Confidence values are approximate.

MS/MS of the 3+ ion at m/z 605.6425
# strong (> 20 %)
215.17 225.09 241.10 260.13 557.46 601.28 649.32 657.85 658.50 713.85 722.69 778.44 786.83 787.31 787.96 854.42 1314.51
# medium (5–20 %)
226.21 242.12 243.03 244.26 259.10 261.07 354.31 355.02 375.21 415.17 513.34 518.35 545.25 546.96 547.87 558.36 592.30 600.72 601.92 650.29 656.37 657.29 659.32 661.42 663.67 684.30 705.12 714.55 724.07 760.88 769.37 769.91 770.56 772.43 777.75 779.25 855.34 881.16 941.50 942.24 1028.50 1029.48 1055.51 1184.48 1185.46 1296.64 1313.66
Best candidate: EIEENSPSRLDGIDLK - firm
Modifications: none
Share of listed intensity explained: 47%
Bond coverage: 8 of 15
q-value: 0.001
Residues whose order the peaks leave open: E1-I2, P7-D11, G12-I13, L15-K16
Fragment ions:
  215.17 a2
  225.09 b2-H2O
  243.03 b2
  260.13 y2
  375.21 y3
  545.25 y5
  557.46 y10++
  601.28 y11++
  657.85 y12++
  684.30 b6-H2O
  722.69 y13++
  769.37 b14-H2O++
  778.44 b14++
  787.31 y14++
  1296.64 y12-H2O
  1314.51 y12

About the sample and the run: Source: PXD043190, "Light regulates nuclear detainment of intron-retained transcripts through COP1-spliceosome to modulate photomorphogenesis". The sample analysed here came from Arabidopsis thaliana. Digest: trypsin. Fragment spectra were generated by HCD and measured on Orbitrap Fusion. Low-resolution MS/MS; allow 0.5 m/z on fragment masses.